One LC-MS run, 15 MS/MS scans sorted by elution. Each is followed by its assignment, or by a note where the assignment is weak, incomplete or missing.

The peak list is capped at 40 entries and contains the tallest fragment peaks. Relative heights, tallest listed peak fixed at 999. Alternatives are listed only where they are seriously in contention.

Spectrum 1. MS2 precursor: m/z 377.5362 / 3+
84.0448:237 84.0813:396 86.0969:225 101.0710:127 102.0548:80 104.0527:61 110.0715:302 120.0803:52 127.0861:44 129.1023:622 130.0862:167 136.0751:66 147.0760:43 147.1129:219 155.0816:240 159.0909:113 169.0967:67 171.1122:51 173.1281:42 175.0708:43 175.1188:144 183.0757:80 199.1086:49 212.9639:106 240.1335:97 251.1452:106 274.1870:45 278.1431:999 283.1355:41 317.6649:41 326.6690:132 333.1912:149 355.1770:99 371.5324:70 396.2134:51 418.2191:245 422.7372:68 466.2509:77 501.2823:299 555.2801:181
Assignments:
129.10,y1-H2O+
84.08,immonium K-NH3
501.28,y4+
84.04,immonium Q-NH3
147.11,y1+
130.09,y1-NH3+
333.19,y2+
101.07,a1+
159.09,immonium W
251.15,y4++
355.18,int(PAW)
183.08,b2-NH3+
466.25,y8++
371.53,precursor-H2O+++
422.74,y7++
Sequences that fit: {"QASSQKPAWK": "secure"}
Protein: Integrin-linked kinase-associated serine/threonine phosphatase 2C (ILKAP, Q0IIF0)
Position in protein: 183-192
Residues the ladder does not order: Q1-A2, S4-K6, P7-A8

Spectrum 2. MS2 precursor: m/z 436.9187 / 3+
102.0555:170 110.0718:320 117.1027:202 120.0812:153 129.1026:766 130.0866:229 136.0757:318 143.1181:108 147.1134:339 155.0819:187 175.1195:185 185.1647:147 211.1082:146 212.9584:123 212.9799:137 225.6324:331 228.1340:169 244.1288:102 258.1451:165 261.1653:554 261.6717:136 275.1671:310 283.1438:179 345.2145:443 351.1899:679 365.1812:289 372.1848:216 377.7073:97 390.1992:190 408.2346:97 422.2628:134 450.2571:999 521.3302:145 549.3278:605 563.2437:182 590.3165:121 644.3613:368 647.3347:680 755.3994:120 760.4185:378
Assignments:
450.26,b4+
129.10,y1-H2O+
647.33,y6+
351.19,b3+
549.33,b5+
760.42,y7+
147.11,y1+
225.63,b4++
110.07,immonium H
275.17,b5++
130.09,y1-NH3+
372.18,y3-H2O+
390.20,y3+
102.06,immonium E
258.15,int(LGS)
521.33,a5+
422.26,a4+
590.32,y5+
244.13,y2-NH3+
Sequences that fit: {"GRHVVLGSIENK": "secure"}
Protein: N-alpha-acetyltransferase 10 (NAA10, Q2KI14)
Position in protein: 168-179
Residues the ladder does not order: G1-H3, S8-I9, E10-N11

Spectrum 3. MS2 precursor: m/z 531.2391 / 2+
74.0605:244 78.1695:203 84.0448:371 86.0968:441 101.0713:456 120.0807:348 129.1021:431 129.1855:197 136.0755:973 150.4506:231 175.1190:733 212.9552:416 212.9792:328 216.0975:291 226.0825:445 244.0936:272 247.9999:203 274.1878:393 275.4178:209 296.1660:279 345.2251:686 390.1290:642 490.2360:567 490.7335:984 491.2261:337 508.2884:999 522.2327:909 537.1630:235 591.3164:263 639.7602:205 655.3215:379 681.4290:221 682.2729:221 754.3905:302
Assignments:
508.29,y4+
136.08,immonium Y
522.23,precursor-H2O++
175.12,y1+
345.23,y3+
390.13,b3-NH3+
101.07,a1+
226.08,b2-H2O+
274.19,y2+
655.32,y5+
84.04,immonium Q-NH3
754.39,y6-CH4SO+
216.10,a2+
244.09,b2+
537.16,b4-NH3+
Sequences that fit: {"QDYM[+15.9949]YAVR": "secure"}
Protein: NADH dehydrogenase [ubiquinone] 1 subunit C2 (NDUFC2, Q02827)
Position in protein: 79-86
Residues the ladder does not order: Q1-D2

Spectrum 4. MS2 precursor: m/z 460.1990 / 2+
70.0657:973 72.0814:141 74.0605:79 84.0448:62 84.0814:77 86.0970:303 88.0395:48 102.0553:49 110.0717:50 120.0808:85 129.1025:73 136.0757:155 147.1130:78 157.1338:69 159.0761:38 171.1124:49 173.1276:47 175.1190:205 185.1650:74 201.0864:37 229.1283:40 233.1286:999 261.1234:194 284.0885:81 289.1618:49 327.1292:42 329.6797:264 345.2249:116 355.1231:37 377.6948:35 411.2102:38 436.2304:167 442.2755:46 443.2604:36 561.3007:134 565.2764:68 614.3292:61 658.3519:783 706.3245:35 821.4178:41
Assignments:
175.12,y1+
436.23,y3+
120.08,immonium F
284.09,b3+
565.28,y4+
84.04,a1+
289.16,y2+
102.06,immonium E
88.04,immonium D
327.13,a4+
355.12,b4+
Sequences that fit: {"[-17.0265]-QGDAEFNR": "probable"}
Protein: Alpha-actinin-4 (ACTN4, A5D7D1)
Position in protein: 806-813
Residues the ladder does not order: Q1-D3

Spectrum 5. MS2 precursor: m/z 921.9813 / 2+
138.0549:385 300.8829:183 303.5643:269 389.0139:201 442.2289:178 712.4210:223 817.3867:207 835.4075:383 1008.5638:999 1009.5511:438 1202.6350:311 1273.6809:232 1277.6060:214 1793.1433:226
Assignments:
1008.56,y10+
835.41,b9+
1202.64,y12+
1273.68,y13+
712.42,y7+
Sequences that fit: {"EANALAAGHPAQAPAINAR": "uncertain"}

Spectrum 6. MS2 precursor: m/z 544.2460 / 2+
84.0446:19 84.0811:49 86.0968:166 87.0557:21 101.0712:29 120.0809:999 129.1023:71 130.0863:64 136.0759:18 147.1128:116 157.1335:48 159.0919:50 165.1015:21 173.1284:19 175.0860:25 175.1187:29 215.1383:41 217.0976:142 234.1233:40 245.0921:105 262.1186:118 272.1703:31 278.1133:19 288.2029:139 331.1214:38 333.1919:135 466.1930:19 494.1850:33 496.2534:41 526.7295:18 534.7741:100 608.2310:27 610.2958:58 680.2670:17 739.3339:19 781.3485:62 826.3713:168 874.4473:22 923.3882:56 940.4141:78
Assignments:
120.08,immonium F
826.37,y6+
333.19,y2+
262.12,b2+
147.11,y1+
245.09,b2-NH3+
940.41,y7+
129.10,y1-H2O+
130.09,y1-NH3+
610.30,y4+
923.39,y7-NH3+
159.09,immonium W
84.08,immonium K-NH3
496.25,y3+
234.12,a2+
331.12,int(NSE)
494.19,int(SENY)
87.06,immonium N
739.33,y5+
278.11,int(NY)
84.04,immonium E-H2O
136.08,immonium Y
Sequences that fit: {"FNSENYWK": "secure"}
Residues the ladder does not order: none

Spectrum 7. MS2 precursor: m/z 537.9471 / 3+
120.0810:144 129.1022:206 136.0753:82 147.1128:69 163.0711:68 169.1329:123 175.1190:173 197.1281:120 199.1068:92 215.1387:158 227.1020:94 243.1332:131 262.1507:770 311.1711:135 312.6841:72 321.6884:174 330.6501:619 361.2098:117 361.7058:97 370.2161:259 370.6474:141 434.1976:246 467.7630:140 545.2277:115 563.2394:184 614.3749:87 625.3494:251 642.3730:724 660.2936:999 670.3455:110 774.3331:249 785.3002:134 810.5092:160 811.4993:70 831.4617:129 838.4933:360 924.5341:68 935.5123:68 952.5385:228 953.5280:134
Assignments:
660.29,y6+
262.15,y2+
642.37,b5+
330.65,y6++
838.49,b7+
370.22,b6++
625.35,b5-NH3+
774.33,y7+
434.20,y4+
952.54,b8+
563.24,y5+
321.69,b5++
175.12,y1+
120.08,immonium F
467.76,b8-H2O++
311.17,int(PVN)
169.13,int(PV-CO)
197.13,int(PV)
361.21,b6-H2O++
545.23,y5-H2O+
361.71,b6-NH3++
227.10,int(PE)
199.11,int(PE-CO)
614.37,a5+
312.68,b5-H2O++
935.51,b8-NH3+
924.53,a8+
Sequences that fit: {"QFRPLPVNPEGDSR": "secure"}
Protein: FGGY carbohydrate kinase domain-containing protein (FGGY, A0AAA9TQQ4)
Position in protein: 94-107
Residues the ladder does not order: Q1-L5, G11-D12

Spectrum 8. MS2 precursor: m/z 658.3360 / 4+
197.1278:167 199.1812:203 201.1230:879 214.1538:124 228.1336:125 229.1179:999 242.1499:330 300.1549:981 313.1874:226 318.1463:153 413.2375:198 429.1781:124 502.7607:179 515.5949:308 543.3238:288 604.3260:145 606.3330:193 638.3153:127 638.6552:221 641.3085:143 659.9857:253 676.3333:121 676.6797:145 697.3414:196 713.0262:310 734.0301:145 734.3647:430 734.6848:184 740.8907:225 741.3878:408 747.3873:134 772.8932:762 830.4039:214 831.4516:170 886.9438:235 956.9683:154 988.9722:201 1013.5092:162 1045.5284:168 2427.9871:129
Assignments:
229.12,b2+
300.15,b3+
201.12,a2+
772.89,y14++
242.15,int(IQ)
515.59,y14+++
543.32,y5+
886.94,y16++
313.19,int(AIQ)
740.89,y14-CH4SO++
830.40,y15++
988.97,y18++
413.24,b4+
697.34,y19+++
502.76,y9++
197.13,int(PV)
956.97,y18-CH4SO++
318.15,int(LGM[+15.9949])
747.39,y7+
214.15,int(IQ-CO)
Sequences that fit: {"DLAIQLGM[+15.9949]LDPAEKDEKGM[+15.9949]PVTAR": "probable"}
Protein: Peroxiredoxin-6 (PRDX6, O77834)
Position in protein: 109-132
Residues the ladder does not order: D1-L2, G7-M8, P11-D15, E16-K17, G18-M19, P20-R24

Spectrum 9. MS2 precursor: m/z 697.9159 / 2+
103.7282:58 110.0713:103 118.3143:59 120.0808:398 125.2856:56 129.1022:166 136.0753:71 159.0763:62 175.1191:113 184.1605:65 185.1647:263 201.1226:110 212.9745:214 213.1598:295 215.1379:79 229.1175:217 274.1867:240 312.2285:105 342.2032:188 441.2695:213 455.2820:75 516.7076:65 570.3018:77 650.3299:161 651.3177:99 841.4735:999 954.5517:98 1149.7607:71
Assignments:
841.47,y8+
213.16,b2+
185.16,a2+
229.12,int(VE)
441.27,b4+
342.20,int(VEL)
201.12,int(VE-CO)
312.23,b3+
954.55,y9+
Sequences that fit: {"IVVELPPSVNSKL": "probable"}
Protein: Prostaglandin reductase-3 (PTGR3, Q24K16)
Position in protein: 365-377
Residues the ladder does not order: I1-V2, P6-L13

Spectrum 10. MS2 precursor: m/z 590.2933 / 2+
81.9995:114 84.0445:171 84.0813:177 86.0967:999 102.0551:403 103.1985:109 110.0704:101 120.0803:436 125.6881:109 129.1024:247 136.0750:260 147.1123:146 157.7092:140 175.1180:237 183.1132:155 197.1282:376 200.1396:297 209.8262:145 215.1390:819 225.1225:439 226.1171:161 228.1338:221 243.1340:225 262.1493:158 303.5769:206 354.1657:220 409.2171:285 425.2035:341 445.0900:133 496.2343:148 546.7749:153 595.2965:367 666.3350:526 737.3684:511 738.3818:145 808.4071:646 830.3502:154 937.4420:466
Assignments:
86.10,immonium L/I
215.14,a2+
808.41,y7+
666.34,y5+
737.37,y6+
937.44,y8+
225.12,b2-H2O+
120.08,immonium F
102.06,a1+
595.30,y4+
425.20,b4-H2O+
409.22,y3+
175.12,y1+
243.13,b2+
354.17,b3-H2O+
84.04,immonium E-H2O
262.15,y2+
496.23,b5-H2O+
Sequences that fit: {"ELEAAAWFSR": "secure"}
Protein: NAD(+) diphosphatase (NUDT13, Q1RMI9)
Position in protein: 293-302
Residues the ladder does not order: E1-L2

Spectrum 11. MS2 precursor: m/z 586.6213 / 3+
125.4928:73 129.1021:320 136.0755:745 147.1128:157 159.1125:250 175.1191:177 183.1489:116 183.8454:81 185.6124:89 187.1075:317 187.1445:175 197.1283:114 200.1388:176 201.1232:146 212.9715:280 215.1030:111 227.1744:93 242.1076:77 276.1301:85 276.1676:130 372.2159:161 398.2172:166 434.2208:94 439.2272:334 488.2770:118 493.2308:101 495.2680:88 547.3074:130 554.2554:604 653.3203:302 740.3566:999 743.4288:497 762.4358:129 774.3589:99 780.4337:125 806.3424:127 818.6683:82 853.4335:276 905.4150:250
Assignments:
740.36,y6+
136.08,immonium Y
554.26,y4+
439.23,y3+
187.11,int(SV)
653.32,y5+
853.43,y7+
905.42,b7+
159.11,int(SV-CO)
175.12,y1+
201.12,int(LS)
276.17,b2+
806.34,b6+
215.10,int(DV)
Sequences that fit: {"FKNWDDVLSVDYTR": "secure"}
Protein: FLII actin remodeling protein (FLII, A0AAA9TV36)
Position in protein: 823-836
Residues the ladder does not order: F1-K2, N3-D6, Y12-T13
Probably co-isolated: IHFPLATYAPVISAEK (3+), giving y1+ 147.11, b3+ 398.22, y4+ 434.22, b4+ 495.27, y5+ 547.31, y7+ 743.43, b7+ 780.43

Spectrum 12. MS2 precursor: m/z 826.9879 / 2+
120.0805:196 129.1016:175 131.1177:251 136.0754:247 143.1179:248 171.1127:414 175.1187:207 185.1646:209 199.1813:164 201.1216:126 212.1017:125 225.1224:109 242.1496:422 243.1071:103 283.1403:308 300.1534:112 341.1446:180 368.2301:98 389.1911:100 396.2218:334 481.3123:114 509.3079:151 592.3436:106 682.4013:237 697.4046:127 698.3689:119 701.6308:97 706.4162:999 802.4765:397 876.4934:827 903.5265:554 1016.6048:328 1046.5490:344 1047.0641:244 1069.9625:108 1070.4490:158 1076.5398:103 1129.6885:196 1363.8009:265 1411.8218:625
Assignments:
706.42,y15++
1411.82,y15+
903.53,y9+
242.15,b2+
802.48,y8+
396.22,b4+
1016.60,y10+
283.14,int(QPG)
175.12,y1+
1129.69,y11+
509.31,int(PGGALL)
697.40,y15-H2O++
212.10,int(PGG)
225.12,b2-NH3+
368.23,a4+
Sequences that fit: {"LQPGGALLTGTGSVLLR": "probable"}
Protein: Peroxisomal ATPase PEX6 (PEX6, A0AAA9S9G0)
Position in protein: 453-469
Residues the ladder does not order: L1-Q2, P3-G4, G5-A6, G10-L16

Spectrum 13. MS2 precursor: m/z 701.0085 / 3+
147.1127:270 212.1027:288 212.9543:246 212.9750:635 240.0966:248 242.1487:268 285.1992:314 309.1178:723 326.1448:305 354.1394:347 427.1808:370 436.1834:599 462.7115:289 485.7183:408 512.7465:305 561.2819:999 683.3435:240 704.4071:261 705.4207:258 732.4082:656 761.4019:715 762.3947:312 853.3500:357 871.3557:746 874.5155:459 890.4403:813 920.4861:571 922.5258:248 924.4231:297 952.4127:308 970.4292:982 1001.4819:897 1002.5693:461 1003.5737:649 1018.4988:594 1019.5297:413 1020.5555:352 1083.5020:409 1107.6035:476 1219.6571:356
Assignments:
561.28,y5+
970.43,b8+
1001.48,y9-NH3+
890.44,y8+
871.36,b7+
761.40,y7+
436.18,b7++
1018.50,y9+
1083.50,b9+
485.72,b8++
427.18,b7-H2O++
853.35,b7-H2O+
354.14,int(TDH)
952.41,b8-H2O+
147.11,y1+
242.15,int(LQ)
Sequences that fit: {"ETDHM[+15.9949]LQVLQESLGELDK": "probable"}
Protein: Utrophin (UTRN, A0AAA9TJR2)
Position in protein: 1346-1363
Residues the ladder does not order: E1-Q7, S12-L13, G14-D17

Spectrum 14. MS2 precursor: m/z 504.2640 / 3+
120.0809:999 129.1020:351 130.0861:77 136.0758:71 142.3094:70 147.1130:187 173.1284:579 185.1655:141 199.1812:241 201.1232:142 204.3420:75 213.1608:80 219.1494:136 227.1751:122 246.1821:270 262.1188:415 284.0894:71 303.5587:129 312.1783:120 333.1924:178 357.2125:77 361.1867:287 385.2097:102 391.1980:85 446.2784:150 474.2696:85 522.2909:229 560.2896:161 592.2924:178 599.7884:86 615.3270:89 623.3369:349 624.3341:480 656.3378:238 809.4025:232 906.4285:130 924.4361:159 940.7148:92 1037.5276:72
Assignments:
120.08,immonium F
262.12,b3+
129.10,y1-H2O+
623.34,y5+
361.19,b4+
246.18,y2+
199.18,int(LL-CO)
809.40,y7+
522.29,y4+
147.11,y1+
333.19,a4+
924.44,y8+
446.28,a5+
185.17,int(VL-CO)
906.43,y8-H2O+
227.18,int(LL)
312.18,y5++
474.27,b5+
213.16,int(VL)
130.09,y1-NH3+
357.21,y3-H2O+
1037.53,y9+
Sequences that fit: {"GGFVLLDGETFEVK": "secure"}
Protein: Methanethiol oxidase (SELENBP1, Q2KJ32)
Position in protein: 161-174
Residues the ladder does not order: G1-F3, G8-E9, F11-E12

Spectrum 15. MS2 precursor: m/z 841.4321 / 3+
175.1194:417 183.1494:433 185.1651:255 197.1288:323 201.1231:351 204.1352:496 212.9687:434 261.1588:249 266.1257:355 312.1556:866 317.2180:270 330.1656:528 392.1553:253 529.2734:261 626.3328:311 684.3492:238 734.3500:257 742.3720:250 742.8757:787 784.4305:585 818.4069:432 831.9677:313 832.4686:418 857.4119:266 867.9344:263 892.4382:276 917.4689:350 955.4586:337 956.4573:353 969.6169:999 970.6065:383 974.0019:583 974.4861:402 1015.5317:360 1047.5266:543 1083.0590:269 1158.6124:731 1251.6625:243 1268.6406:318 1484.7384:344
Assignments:
312.16,b3-H2O+
1158.61,y10+
974.00,y17++
1047.53,y18++
330.17,b3+
818.41,y14++
1015.53,y18-CH4SO++
917.47,y16++
867.93,y15++
Sequences that fit: {"DTLVM[+15.9949]LVVDM[+15.9949]SKPWTALDSLQK": "probable"}
Protein: Dynein light intermediate chain (DYNC1LI1, A0AAA9T781)
Position in protein: 143-164
Residues the ladder does not order: D1-L3, D9-K12, P13-K22

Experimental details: Sample from Bos taurus. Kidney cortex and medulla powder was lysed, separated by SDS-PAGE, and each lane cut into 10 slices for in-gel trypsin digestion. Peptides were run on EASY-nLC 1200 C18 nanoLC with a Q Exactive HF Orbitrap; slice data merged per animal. Conditions of this sample: strain: German Holstein; material: kidney cortex and medulla; medium: total mixed ration, 15% crude protein. Cleaved with trypsin. Acquisition instrument: Q Exactive HF.